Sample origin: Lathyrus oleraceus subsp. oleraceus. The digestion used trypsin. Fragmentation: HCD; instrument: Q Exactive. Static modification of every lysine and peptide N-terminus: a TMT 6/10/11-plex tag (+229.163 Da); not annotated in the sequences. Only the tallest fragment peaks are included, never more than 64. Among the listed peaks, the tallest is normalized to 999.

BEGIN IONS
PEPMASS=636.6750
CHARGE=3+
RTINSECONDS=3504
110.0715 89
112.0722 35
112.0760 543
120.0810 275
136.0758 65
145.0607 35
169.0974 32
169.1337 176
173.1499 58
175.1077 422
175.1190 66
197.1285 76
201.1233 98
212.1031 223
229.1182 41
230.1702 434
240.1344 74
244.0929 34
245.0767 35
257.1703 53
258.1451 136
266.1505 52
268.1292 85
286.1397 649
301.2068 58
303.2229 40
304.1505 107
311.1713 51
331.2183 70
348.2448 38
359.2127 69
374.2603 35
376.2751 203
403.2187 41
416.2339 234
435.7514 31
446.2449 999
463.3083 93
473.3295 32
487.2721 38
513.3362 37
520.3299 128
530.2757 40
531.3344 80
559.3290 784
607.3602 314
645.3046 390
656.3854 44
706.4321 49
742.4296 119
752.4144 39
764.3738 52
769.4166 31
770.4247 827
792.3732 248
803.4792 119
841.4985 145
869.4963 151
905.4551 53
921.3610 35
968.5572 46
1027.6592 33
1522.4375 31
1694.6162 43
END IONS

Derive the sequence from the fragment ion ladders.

Neutral precursor mass: 1907.003 Da, from m/z 636.6750 at charge 3+.

y ions: C-terminus first, starting mass water plus a proton (19.018):
y1 376.2751: +357.2573 = K(+229.16)
y2 463.3083: +87.0332 = S
y3 520.3299: +57.0216 = G
y4 607.3602: +87.0303 = S
y5 706.4321: +99.0719 = V
y6 803.4792: +97.0471 = P
End of the y ladder to MH+: 1104.53 = a gap that this step does not resolve

b ladder as read from the N-terminus, with a proton (1.007) as the base:
b1 301.2068: +300.1995 = A with the terminal +229.16
b2 416.2339: +115.0271 = a gap consistent with D
b ion 530.2757: +114.0418 = a gap consistent with N, or G + G
b ion 645.3046: +115.0289 = D
b ion 792.3732: +147.0686 = F
b ion 905.4551: +113.0819 = L/I

Across the two ladders, b 905.4551 to the complement of y 803.4792: 200.08 = maybe A + E; order not shown

From these steps alone: A<gap 115.0271><gap 114.0418>DFL<gap 200.08>PVSGSK. Read L as L or I.

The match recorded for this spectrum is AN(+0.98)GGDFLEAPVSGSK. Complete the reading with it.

N(+0.98) accounts for the 115.0271 gap (calc. 115.027).
GG accounts for the 114.0418 gap (calc. 114.043).
EA accounts for the 200.08 gap (calc. 200.080).
Total: 1907.004 Da calculated, 1907.003 Da from the precursor.

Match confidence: almost certain
Peak identities:
376.2751 → y1
463.3083 → y2
520.3299 → y3
607.3602 → y4
706.4321 → y5
803.4792 → y6
301.2068 → b1
416.2339 → b2
530.2757 → b4
645.3046 → b5
792.3732 → b6
905.4551 → b7
764.3738 → a6
120.0810 → imm(F)
230.1702 → whole tag